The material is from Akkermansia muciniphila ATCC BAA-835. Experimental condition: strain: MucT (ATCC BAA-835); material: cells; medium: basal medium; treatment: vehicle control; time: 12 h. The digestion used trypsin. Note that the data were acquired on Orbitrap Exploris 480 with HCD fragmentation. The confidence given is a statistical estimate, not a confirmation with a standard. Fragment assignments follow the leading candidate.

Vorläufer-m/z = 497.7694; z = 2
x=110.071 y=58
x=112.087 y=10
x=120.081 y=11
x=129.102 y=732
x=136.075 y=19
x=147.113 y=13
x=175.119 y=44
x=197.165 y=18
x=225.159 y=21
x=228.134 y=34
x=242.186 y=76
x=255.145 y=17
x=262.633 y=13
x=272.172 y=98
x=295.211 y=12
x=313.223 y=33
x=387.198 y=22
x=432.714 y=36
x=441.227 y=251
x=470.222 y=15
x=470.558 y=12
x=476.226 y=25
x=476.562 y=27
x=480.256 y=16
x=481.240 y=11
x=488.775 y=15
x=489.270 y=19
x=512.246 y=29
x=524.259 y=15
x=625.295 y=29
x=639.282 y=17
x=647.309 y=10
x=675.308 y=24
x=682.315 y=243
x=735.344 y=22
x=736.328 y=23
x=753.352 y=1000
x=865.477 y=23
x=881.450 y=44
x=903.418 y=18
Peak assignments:
ion	m/z
y1 +R	175.119
y5	625.295
y6 +G	682.315
y7 +A	753.352
y8 +K	881.450
y8^2	441.227
b2 +LK	242.186
b3 +A	313.223
y7-H2O	735.344
y7-NH3	736.328
y8-NH3^2	432.714
b2-NH3	225.159
b3-H2O	295.211
imm(R-NH3)	112.087
imm(F)	120.081
Assignment: LKAGESFSR
Certainty: confident
Not ruled out: none close
Modifications: none
Calculated monoisotopic mass: 993.5243 Da
Explained intensity: 59%
Backbone bonds with an ion: 5 of 8
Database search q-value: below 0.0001
From protein: PpiC-type peptidyl-prolyl cis-trans isomerase (Amuc_0167, B2ULW7)
Position in protein: 239-247
Taxon: Akkermansia muciniphila
Residues the ladder does not order: E5-S8